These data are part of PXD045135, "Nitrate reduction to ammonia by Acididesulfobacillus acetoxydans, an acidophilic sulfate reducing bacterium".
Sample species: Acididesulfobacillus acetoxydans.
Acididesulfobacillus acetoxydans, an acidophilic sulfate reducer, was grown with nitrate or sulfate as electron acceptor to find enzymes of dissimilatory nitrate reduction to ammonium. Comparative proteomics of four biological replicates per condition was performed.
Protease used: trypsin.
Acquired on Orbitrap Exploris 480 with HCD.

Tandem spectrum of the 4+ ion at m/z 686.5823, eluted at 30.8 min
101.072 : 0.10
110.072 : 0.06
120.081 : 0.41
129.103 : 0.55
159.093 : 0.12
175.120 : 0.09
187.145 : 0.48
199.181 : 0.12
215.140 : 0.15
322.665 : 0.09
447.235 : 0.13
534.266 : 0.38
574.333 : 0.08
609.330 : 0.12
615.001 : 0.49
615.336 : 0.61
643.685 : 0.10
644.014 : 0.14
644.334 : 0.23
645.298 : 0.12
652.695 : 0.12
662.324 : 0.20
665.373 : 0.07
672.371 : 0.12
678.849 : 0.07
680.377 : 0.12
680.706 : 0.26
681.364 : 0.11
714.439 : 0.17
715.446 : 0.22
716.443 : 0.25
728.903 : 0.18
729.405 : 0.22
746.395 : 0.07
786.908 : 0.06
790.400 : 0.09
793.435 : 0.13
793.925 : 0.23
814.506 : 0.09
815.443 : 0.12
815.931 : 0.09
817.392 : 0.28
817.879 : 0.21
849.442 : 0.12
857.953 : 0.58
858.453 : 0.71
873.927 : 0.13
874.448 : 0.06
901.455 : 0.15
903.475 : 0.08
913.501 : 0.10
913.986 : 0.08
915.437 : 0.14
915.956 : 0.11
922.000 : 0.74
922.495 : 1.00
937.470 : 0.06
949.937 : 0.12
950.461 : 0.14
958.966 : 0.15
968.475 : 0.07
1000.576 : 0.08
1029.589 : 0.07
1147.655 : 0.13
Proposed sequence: FLEESRDILHDYDLTSFQSASNR [0.90]
PTMs: none | Calculated mass: 2742.2885 Da | Mass error: +4.2 ppm | Share of listed intensity explained: 18% | Protein's organism: Acididesulfobacillus acetoxydans | Neutral mass: 2742.300 Da
Identified fragments: 101.072 imm(Q), 110.072 imm(H), 120.081 imm(F), 175.120 y1, 322.665 y6-H2O++, 447.235 y4, 534.266 y5, 645.298 y6-NH3, 662.324 y6, 817.392 b13++, 873.927 b14++, 915.437 b15-H2O++, 958.966 b16-H2O++